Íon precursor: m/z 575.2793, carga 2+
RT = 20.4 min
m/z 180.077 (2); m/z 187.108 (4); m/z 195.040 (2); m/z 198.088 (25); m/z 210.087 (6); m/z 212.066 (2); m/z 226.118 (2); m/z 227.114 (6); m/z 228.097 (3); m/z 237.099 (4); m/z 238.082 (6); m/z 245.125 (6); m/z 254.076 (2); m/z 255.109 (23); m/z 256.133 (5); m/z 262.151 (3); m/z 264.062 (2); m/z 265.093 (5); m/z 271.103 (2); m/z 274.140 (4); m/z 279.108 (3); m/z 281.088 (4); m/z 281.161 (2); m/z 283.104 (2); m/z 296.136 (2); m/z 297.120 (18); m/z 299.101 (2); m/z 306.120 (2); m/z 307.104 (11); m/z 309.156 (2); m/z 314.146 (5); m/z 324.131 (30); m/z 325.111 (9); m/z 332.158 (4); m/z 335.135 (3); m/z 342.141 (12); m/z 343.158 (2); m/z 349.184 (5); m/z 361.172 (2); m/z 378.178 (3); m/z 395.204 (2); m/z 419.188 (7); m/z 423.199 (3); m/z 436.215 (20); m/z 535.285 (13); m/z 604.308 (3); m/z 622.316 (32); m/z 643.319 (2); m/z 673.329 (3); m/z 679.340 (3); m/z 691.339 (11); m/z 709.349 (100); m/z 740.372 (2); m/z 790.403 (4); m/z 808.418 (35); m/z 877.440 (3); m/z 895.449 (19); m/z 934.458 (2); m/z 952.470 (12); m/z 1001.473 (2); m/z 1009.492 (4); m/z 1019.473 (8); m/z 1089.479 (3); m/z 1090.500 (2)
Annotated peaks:
262.15 y2 +SR
349.18 y3 +S
436.22 y4 +S
535.29 y5 +V
622.32 y6 +S
709.35 y7 +S
808.42 y8 +V
895.45 y9 +S
952.47 y10 +G
1009.49 y11 +G
198.09 b2 +[Delta:H(2)C(2)]-NG
255.11 b3 +G
342.14 b4 +S
245.13 y2-NH3
332.16 y3-NH3
419.19 y4-NH3
604.31 y6-H2O
691.34 y7-H2O
790.40 y8-H2O
877.44 y9-H2O
934.46 y10-H2O
180.08 b2-H2O
237.10 b3-H2O
238.08 b3-NH3
324.13 b4-H2O
325.11 b4-NH3
423.20 b5-H2O
227.11 a3
314.15 a4
187.11 int(SV)
274.14 int(SVS)
361.17 int(SVSS)
Suggested sequence: [Delta:H(2)C(2)]-NGGSVSSVSSSR 90%
Calculated mass: 1148.5422 Da
Precursor error: +1.6 ppm
Cleavages seen: 10 of 11
Source protein: Inactive rhomboid protein 2 (RHBDF2, Q6PJF5)
Organism: Homo sapiens
Precursor neutral mass: 1148.544 Da

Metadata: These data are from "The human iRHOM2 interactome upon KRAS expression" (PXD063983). In terms of species, the sample is from Homo sapiens. Sample conditions: material: cells (anti-HA immunoprecipitate); genotype: HA-iRhom2 wild type; treatment: KRAS G12V expression; medium: DMEM high glucose with 10% FBS; extract: anti-HA pull-down, on-bead tryptic digest. The protease used was trypsin. Instrument: Q Exactive (fragmentation by HCD).